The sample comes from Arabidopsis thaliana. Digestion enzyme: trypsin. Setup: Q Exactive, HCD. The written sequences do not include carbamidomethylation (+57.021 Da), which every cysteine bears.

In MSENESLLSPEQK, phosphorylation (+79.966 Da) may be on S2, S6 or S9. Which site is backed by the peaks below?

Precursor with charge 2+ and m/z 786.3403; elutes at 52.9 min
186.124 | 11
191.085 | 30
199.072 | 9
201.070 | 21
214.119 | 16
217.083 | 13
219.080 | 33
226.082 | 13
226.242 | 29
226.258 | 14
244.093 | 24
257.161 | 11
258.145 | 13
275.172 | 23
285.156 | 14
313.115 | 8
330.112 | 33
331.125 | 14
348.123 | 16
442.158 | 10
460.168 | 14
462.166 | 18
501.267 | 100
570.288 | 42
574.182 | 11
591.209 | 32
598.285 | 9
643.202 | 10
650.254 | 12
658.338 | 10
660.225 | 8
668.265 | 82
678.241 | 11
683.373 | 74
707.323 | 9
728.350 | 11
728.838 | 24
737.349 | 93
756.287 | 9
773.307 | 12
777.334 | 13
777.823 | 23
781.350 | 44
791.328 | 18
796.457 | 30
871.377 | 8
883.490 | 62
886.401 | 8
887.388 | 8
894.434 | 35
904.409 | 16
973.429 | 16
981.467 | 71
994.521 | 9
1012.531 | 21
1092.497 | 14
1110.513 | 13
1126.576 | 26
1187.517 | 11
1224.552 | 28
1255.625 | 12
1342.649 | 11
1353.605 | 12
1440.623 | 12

The modified residue is S9: MSENESLLS(ph)PEQK. Placement on S9 fits y5 at 668.265, y6 at 781.350 and y7 at 894.434; placement on S6 does not. There is a fit between y5 at 668.265, y6 at 781.350 and y8 at 981.467 and S9, and none between y5 at 668.265, y6 at 781.350 and y8 at 981.467 and S2.

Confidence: secure, 99%
Assignments:
275.172 y2
501.267 y4
668.265 y5
781.350 y6
894.434 y7
981.467 y8
1110.513 y9
1224.552 y10
1353.605 y11
1440.623 y12
219.080 b2
348.123 b3
462.166 b4
591.209 b5
678.241 b6
791.328 b7
904.409 b8
257.161 y2-H2O
258.145 y2-NH3
570.288 y5-H3PO4
650.254 y5-H2O
683.373 y6-H3PO4
796.457 y7-H3PO4
883.490 y8-H3PO4
1012.531 y9-H3PO4
1092.497 y9-H2O
1126.576 y10-H3PO4
1255.625 y11-H3PO4
1342.649 y12-H3PO4
201.070 b2-H2O
330.112 b3-H2O
574.182 b5-NH3
660.225 b6-H2O
773.307 b7-H2O
886.401 b8-H2O
887.388 b8-NH3
973.429 b9-H3PO4
191.085 a2
737.349 precursor-H3PO4^2+
777.334 precursor-H2O^2+
777.823 precursor-NH3^2+
199.072 int SE-H2O
217.083 int SE
226.082 int EN-H2O
244.093 int EN
313.115 int SEN-H2O
331.125 int SEN
460.168 int SENE